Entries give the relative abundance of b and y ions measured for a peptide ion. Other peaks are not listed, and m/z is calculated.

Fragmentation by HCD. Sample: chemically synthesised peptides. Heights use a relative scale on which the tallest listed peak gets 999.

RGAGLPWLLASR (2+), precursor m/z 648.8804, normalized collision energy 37
175.119 : 999 (y1),
262.151 : 90 (y2),
276.666 : 80 (b6^2),
333.188 : 210 (y3),
342.188 : 80 (b4),
426.248 : 110 (b8^2),
446.272 : 210 (y4),
455.272 : 450 (b5),
559.356 : 110 (y5),
738.405 : 809 (b7),
842.488 : 949 (y7),
851.489 : 649 (b8),
964.573 : 190 (b9),
1012.594 : 80 (y9),
1035.610 : 110 (b10),
1122.642 : 200 (b11),
1140.652 : 629 (y11)

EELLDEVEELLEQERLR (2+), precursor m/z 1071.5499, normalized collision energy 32
175.119 : 260 (y1),
259.092 : 280 (b2),
288.203 : 80 (y2),
372.177 : 200 (b3),
444.304 : 150 (y3),
485.261 : 30 (b4),
528.812 : 80 (y8^2),
573.347 : 20 (y4),
593.333 : 160 (y9^2),
600.288 : 60 (b5),
657.854 : 40 (y10^2),
701.405 : 140 (y5),
707.388 : 210 (y11^2),
729.330 : 70 (b6),
771.910 : 999 (y12^2),
828.399 : 70 (b7),
829.423 : 90 (y13^2),
830.448 : 60 (y6),
885.965 : 60 (y14^2),
942.507 : 250 (y15^2),
943.532 : 70 (y7),
957.441 : 40 (b8),
1007.029 : 130 (y16^2),
1056.616 : 90 (y8),
1086.484 : 50 (b9),
1185.659 : 50 (y9),
1199.568 : 20 (b10),
1314.701 : 50 (y10),
1413.770 : 20 (y11),
1542.812 : 10 (y12),
1657.839 : 30 (y13),
1854.897 : 20 (b15),
1967.981 : 20 (b16)

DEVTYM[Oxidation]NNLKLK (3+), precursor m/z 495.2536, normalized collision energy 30
147.113 : 250 (y1),
245.077 : 999 (b2),
260.197 : 230 (y2),
344.145 : 50 (b3),
388.292 : 90 (y3),
438.752 : 250 (y7^2),
445.193 : 20 (b4),
501.376 : 60 (y4),
520.284 : 569 (y8^2),
570.808 : 849 (y9^2),
615.419 : 50 (y5),
620.342 : 450 (y10^2),
729.462 : 260 (y6),
876.497 : 340 (y7),
1039.560 : 170 (y8),
1140.608 : 20 (y9)

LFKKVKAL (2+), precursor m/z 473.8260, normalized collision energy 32
132.102 : 350 (y1),
203.139 : 230 (y2),
261.160 : 190 (b2),
331.234 : 370 (y3),
343.750 : 330 (y6^2),
372.760 : 120 (b6^2),
389.255 : 30 (b3),
408.279 : 190 (b7^2),
417.284 : 879 (y7^2),
430.302 : 230 (y4),
517.350 : 60 (b4),
558.397 : 569 (y5),
616.418 : 180 (b5),
686.492 : 999 (y6),
744.513 : 50 (b6),
815.550 : 70 (b7),
833.561 : 400 (y7)

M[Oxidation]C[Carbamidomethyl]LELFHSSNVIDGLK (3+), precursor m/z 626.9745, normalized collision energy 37
147.113 : 909 (y1),
260.197 : 220 (y2),
308.073 : 400 (b2),
317.218 : 999 (y3),
421.157 : 250 (b3),
432.245 : 400 (y4),
535.285 : 579 (y10^2),
545.329 : 350 (y5),
550.200 : 100 (b4),
608.820 : 100 (y11^2),
644.398 : 60 (y6),
729.883 : 80 (y13^2),
758.441 : 80 (y7),
810.352 : 80 (b6),
845.473 : 440 (y8),
932.505 : 949 (y9),
1069.564 : 380 (y10),
1216.632 : 170 (y11)

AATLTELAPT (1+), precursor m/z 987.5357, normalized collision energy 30
217.118 : 951 (y2),
244.129 : 619 (b3),
288.155 : 190 (y3),
357.213 : 404 (b4),
458.261 : 476 (b5),
587.304 : 999 (b6),
700.388 : 856 (b7),
771.425 : 428 (b8)

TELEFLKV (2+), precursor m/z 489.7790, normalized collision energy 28
118.086 : 190 (y1),
231.098 : 999 (b2),
246.181 : 539 (y2),
344.182 : 90 (b3),
359.265 : 150 (y3),
374.734 : 50 (y6^2),
473.224 : 90 (b4),
506.334 : 360 (y4),
620.293 : 60 (b5),
635.376 : 430 (y5),
733.377 : 40 (b6),
748.460 : 919 (y6),
877.503 : 150 (y7)

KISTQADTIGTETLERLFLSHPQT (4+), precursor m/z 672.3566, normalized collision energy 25
120.066 : 20 (y1),
242.186 : 20 (b2),
315.184 : 10 (b6^2),
329.218 : 10 (b3),
345.177 : 140 (y3),
372.698 : 30 (b7^2),
423.222 : 160 (b8^2),
479.764 : 20 (b9^2),
482.236 : 20 (y4),
508.275 : 20 (b10^2),
549.806 : 30 (y9^2),
557.962 : 20 (y14^3),
558.325 : 50 (b5),
558.798 : 20 (b11^2),
569.268 : 30 (y5),
614.328 : 70 (y10^2),
614.663 : 20 (y16^3),
629.362 : 40 (b6),
670.870 : 60 (y11^2),
682.352 : 40 (y6),
721.394 : 180 (y12^2),
744.389 : 90 (b7),
785.915 : 140 (y13^2),
829.420 : 30 (y7),
836.439 : 160 (y14^2),
845.436 : 310 (b8),
856.454 : 200 (b23^3),
864.949 : 999 (y15^2),
872.957 : 10 (b16^2),
921.491 : 100 (y16^2),
929.499 : 20 (b17^2),
958.520 : 50 (b9),
972.015 : 40 (y17^2),
1015.542 : 20 (b10),
1029.529 : 20 (y18^2)